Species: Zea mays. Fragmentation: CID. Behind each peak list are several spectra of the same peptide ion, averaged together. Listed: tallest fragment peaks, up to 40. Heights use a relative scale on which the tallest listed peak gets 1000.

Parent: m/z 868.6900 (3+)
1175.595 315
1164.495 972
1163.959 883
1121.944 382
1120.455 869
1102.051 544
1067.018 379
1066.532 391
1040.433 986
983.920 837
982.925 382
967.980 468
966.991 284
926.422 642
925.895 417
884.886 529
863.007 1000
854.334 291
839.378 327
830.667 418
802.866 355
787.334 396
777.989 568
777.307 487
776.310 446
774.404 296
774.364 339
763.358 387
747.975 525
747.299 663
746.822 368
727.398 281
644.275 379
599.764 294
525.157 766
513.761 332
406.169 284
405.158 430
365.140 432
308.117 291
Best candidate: GGYSC[Carbamidomethyl]N[Deamidated]NDMGFLGSAGHDPLFYSH
Chance of being right: 70%
Next best: GGYSC[Carbamidomethyl]NN[Deamidated]DMGFLGSAGHDPLFYSH [20%]
Localization is not certain.
Ions assigned (first sequence):
1175.595 315 = ?
1164.495 972 = ?
1163.959 883 = y21^2+
1121.944 382 = ?
1120.455 869 = y20^2+
1102.051 544 = ?
1067.018 379 = ?
1066.532 391 = ?
1040.433 986 = y19^2+
983.920 837 = ?
982.925 382 = y18^2+
967.980 468 = ?
966.991 284 = ?
926.422 642 = ?
925.895 417 = y17^2+
884.886 529 = ?
863.007 1000 = p-NH3^3+
854.334 291 = ?
839.378 327 = ?
830.667 418 = y22^3+
802.866 355 = y15^2+
787.334 396 = ?
777.989 568 = ?
777.307 487 = ?
776.310 446 = y21^3+
774.404 296 = ?
774.364 339 = y14^2+
763.358 387 = y6
747.975 525 = ?
747.299 663 = ?
746.822 368 = ?
727.398 281 = ?
644.275 379 = y12^2+
599.764 294 = ?
525.157 766 = b5
513.761 332 = ?
406.169 284 = y3
405.158 430 = ?
365.140 432 = b4
308.117 291 = internal GYS